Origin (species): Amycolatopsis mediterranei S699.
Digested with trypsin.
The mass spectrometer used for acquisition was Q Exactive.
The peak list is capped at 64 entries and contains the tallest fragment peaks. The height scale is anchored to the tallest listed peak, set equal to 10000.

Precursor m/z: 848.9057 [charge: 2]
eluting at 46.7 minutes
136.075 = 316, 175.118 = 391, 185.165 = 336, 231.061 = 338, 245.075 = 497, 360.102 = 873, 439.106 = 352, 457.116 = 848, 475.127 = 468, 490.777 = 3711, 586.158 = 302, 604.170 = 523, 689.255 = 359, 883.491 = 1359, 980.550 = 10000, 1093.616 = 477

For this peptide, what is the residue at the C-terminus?
Arginine, i.e. R.

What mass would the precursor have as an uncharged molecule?
From (m/z − 1.00728) × 2 we get 1695.797 Da.

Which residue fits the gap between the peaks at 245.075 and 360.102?
gap=115.027; residue=aspartate (D); residue mass=115.027

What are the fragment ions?
* 175.118 = y1
* 231.061 = internal-DD
* 245.075 = b2
* 360.102 = b3
* 457.116 = b4-18
* 475.127 = b4
* 490.777 = y9(2+)
* 586.158 = b5-18
* 604.170 = b5
* 883.491 = y8
* 980.550 = y9

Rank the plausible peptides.
EDDDELPPGVNELVR, very strong, 99%

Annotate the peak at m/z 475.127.
You are looking at b4 at m/z 475.127, which corresponds to the first 4 residues (EDDD), charge 1+.

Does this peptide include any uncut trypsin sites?
None.